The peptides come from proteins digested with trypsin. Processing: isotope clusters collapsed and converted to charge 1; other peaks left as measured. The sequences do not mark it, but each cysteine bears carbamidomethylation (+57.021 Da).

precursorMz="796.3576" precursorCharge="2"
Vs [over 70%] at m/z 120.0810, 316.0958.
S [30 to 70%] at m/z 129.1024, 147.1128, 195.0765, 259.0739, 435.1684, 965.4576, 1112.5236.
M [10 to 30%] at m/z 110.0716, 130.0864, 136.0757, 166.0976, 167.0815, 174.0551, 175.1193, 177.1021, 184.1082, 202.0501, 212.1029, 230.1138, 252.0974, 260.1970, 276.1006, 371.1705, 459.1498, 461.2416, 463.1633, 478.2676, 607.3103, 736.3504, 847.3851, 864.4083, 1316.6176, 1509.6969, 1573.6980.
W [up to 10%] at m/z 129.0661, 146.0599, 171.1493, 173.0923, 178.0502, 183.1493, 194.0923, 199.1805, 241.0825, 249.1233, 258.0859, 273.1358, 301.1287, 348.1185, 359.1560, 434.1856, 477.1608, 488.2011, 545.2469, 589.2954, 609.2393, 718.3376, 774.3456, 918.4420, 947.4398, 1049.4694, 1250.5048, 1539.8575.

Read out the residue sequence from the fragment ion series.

Precursor: m/z 796.3576; charge: 2+; neutral mass: 1590.701 Da.

y ladder from the C-terminus, baseline water + proton = 19.018:
y1 147.1128: +128.0950 = K
y2 260.1970: +113.0842 = L/I
y(n) 478.2676: +218.0706 = a gap (could be A + M(+15.99), or M + S, in either order)
y(n) 607.3103: +129.0427 = E
y(n) 736.3504: +129.0401 = E
y(n) 864.4083: +128.0579 = Q
y(n) 965.4576: +101.0493 = T
y(n) 1112.5236: +147.0660 = F
y(n) 1316.6176: +204.0940 = a gap (could be F + G, in either order)
The whole peptide (MH+) lies 275.09 above the last y ion, matching a gap (could be M(+15.99) + Q, in either order)

So far the sequence reads {275.09}{204.0940}FTQEE{218.0706}LK, with masses in place of the unread parts. L is written for L/I.

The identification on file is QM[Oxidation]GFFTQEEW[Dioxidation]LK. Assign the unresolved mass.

275.09: QM[Oxidation], 275.094 by calculation
204.0940: GF, 204.090 by calculation
218.0706: W[Dioxidation], 218.069 by calculation
Total: 1590.702 Da calculated, 1590.701 Da from the precursor.

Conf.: 90%
Peak assignments:
ion	m/z
y1	147.1128
y2	260.1970
y3	478.2676
y4	607.3103
y5	736.3504
y6	864.4083
y7	965.4576
y8	1112.5236
y10	1316.6176
b2	276.1006
y1-H2O	129.1024
y1-NH3	130.0864
y3-NH3	461.2416
y4-H2O	589.2954
y5-H2O	718.3376
y6-NH3	847.3851
y7-H2O	947.4398
b2-CH4SO	212.1029
b2-NH3	259.0739
b3-NH3	316.0958
b4-NH3	463.1633
internal TQ	230.1138
internal FT	249.1233
internal EW[Dioxidation]	348.1185
internal TQE	359.1560
internal EEW[Dioxidation]-H2O	459.1498
internal EEW[Dioxidation]	477.1608
internal TQEE	488.2011
F immonium	120.0810